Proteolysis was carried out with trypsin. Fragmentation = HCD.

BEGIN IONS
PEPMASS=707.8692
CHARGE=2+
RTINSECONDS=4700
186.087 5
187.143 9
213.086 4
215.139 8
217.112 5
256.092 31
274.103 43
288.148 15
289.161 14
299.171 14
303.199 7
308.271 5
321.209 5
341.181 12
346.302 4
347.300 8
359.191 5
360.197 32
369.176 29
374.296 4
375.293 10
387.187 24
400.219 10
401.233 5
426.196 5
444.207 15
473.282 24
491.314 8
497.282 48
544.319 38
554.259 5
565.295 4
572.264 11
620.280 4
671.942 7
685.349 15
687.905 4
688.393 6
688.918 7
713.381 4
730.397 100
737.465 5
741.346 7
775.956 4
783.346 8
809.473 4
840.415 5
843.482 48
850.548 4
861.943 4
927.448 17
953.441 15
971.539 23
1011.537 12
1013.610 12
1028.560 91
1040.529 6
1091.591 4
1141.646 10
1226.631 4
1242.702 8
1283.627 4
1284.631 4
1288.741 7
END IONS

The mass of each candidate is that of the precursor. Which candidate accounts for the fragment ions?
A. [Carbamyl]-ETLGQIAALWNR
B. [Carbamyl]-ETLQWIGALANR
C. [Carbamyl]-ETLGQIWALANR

The answer is [Carbamyl]-ETLGQIWALANR, option C.

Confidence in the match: probable
Ion assignments: 289.16: y2+; 360.20: y3+; 473.28: y4+; 544.32: y5+; 730.40: y6+; 843.48: y7+; 971.54: y8+; 1028.56: y9+; 1141.65: y10+; 1242.70: y11+; 274.10: b2+; 387.19: b3+; 444.21: b4+; 572.26: b5+; 685.35: b6+; 1011.54: y9-NH3+; 256.09: b2-H2O+; 369.18: b3-H2O+; 426.20: b4-H2O+; 554.26: b5-H2O+; 359.19: a3+; 186.09: int GQ; 187.14: int TL-CO; 215.14: int TL; 299.17: int LGQ; 400.22: int TLGQ